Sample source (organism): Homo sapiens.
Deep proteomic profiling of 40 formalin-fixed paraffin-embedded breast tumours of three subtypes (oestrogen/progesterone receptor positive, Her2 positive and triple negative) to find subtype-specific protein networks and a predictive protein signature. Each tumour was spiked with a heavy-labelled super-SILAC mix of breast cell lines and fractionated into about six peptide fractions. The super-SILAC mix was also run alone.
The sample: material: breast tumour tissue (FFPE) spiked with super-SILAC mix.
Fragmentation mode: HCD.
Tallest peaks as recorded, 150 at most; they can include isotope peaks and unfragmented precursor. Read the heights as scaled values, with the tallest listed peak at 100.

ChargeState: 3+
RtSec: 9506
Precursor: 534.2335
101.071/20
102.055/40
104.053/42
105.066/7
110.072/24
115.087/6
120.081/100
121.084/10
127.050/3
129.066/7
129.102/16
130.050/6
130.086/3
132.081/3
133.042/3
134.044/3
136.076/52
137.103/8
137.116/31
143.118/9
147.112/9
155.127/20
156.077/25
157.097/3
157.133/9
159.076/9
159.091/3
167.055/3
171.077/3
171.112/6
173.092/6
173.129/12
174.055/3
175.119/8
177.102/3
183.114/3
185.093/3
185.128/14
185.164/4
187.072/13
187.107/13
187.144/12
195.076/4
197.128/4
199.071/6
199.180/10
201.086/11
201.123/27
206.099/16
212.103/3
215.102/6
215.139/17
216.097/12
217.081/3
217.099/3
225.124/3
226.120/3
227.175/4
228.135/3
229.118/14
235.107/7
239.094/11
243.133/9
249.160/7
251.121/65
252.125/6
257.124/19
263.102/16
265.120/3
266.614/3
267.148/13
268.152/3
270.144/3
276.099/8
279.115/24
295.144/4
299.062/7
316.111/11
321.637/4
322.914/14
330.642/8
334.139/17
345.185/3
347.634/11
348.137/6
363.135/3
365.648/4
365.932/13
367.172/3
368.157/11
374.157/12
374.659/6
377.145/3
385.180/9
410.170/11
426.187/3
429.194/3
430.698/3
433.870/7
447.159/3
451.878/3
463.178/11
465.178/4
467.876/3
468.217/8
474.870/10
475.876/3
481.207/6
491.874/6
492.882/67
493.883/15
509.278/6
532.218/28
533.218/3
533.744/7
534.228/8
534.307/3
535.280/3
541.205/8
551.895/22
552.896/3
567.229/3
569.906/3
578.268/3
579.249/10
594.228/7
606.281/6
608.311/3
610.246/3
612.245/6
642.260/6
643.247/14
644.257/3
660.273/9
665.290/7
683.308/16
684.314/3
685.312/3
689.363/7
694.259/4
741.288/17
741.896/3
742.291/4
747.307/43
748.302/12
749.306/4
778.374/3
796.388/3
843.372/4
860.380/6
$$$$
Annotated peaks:
156.077 y(1) +H
257.124 y(2) +T
129.066 y(2) 2+
385.180 y(3) +Q
532.218 y(4) +M[Oxidation]
266.614 y(4) 2+
660.273 y(5) +Q
330.642 y(5) 2+
747.307 y(6) +S
374.157 y(6) 2+
860.380 y(7) +L
430.698 y(7) 2+
279.115 b(2) +MF
426.187 b(3) +F
541.205 b(4) +D
612.245 b(5) +A
741.288 b(6) +E
367.172 y(3)-H2O
368.157 y(3)-NH3
468.217 y(4)-CH4SO
642.260 y(5)-H2O
643.247 y(5)-NH3
321.637 y(5)-H2O 2+
683.308 y(6)-CH4SO
365.648 y(6)-NH3 2+
796.388 y(7)-CH4SO
843.372 y(7)-NH3
579.249 y(10)-H2O 2+
594.228 b(5)-H2O
251.121 a(2)
534.228 precursor 3+
316.111 DAE internal
334.139 FDA internal
377.145 M[Oxidation]QT internal
410.170 FFD internal
429.194 DAEL internal
463.178 FDAE internal
481.207 FFDA internal
101.071 imm. Q
102.055 imm. E
104.053 imm. M
110.072 imm. H
120.081 imm. F
121.084 imm. F 13C
252.125 a(2) 13C
374.659 y(6) 2+ 13C
533.218 y(4) 13C
644.257 y(5)-NH3 13C
684.314 y(6)-CH4SO 13C
742.291 b(6) 13C
Peptide candidates:
* MFFDAELSQM[Oxidation]QTH - 99%
PTMs: oxidation on M10
Calculated mass: 1599.6698 Da
Precursor mass error: +5.6 ppm
Share of listed intensity explained: 46%
Cleavages seen: 11 of 12
Source protein: Keratin, type II cytoskeletal 5 (KRT5, P13647)
Position in protein: 305-317
Precursor neutral mass: 1599.679 Da
Order not shown by the fragments: M1-F2